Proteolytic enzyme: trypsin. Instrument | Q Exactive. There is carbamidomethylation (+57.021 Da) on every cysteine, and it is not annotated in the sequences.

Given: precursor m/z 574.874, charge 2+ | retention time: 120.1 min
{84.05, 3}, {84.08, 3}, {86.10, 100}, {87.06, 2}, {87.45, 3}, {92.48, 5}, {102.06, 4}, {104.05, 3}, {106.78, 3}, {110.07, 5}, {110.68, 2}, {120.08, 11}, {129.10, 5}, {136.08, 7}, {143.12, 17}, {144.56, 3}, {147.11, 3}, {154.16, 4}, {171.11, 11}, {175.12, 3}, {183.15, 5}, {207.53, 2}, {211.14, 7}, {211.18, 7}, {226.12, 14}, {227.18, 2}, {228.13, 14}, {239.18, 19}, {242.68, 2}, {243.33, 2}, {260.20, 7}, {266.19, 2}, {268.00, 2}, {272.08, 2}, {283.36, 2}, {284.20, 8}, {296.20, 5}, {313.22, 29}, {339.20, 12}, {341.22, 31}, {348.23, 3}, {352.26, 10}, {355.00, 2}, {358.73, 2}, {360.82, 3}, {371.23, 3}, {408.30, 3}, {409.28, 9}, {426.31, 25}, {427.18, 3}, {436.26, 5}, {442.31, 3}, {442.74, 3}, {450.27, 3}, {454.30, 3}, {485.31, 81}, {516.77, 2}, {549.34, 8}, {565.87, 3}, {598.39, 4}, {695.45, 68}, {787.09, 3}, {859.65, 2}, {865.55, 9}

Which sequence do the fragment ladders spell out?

Precursor (2+) at m/z 574.874: neutral mass 1147.733 Da.

From a start of water plus a proton (19.018), the y ions read from the C-terminal end:
y1 147.11: +128.09 = K
y2 260.20: +113.09 = L/I
y4 485.31: +225.11 = a mass that would fit P + Q
y5 598.39: +113.08 = L/I
y6 695.45: +97.06 = P
y8 865.55: +170.10 = a mass that would fit A + V, or G + L/I
Subtract the last y ion from the whole peptide (MH+): 283.19 = a gap of unknown composition

b ladder, read from the N-terminal end, beginning with a proton (1.007):
b2 171.11: +170.10 = a mass that would fit A + V, or G + L/I
b3 284.20: +113.09 = L/I
b4 341.22: +57.02 = G
b5 454.30: +113.08 = L/I

What the steps support is (170.10 Da)LGLPL(225.11 Da)LK; they leave the rest open. L is written for L/I.

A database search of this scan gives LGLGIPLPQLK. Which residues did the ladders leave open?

- LG: calculated 170.106, observed 170.10
- PQ: calculated 225.111, observed 225.11
Calculated mass 1147.733 Da; observed 1147.733 Da.

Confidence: very high, 99%
Matched peaks:
- y1, 147.11
- y2, 260.20
- y4, 485.31
- y5, 598.39
- y6, 695.45
- y6++, 348.23
- y8, 865.55
- b2, 171.11
- b3, 284.20
- b4, 341.22
- b5, 454.30
- y1-H2O, 129.10
- y3-NH3, 371.23
- b3-H2O, 266.19
- a2, 143.12
- a4, 313.22
- a5, 426.31
- precursor-H2O++, 565.87
- internal IP-CO, 183.15
- internal IP, 211.14
- internal PQ, 226.12
- internal GLG, 228.13
- internal LPQ, 339.20
- internal PLPQ, 436.26
- internal PLPQL, 549.34
- imm(Q-NH3), 84.05
- imm(K-NH3), 84.08
- imm(L/I), 86.10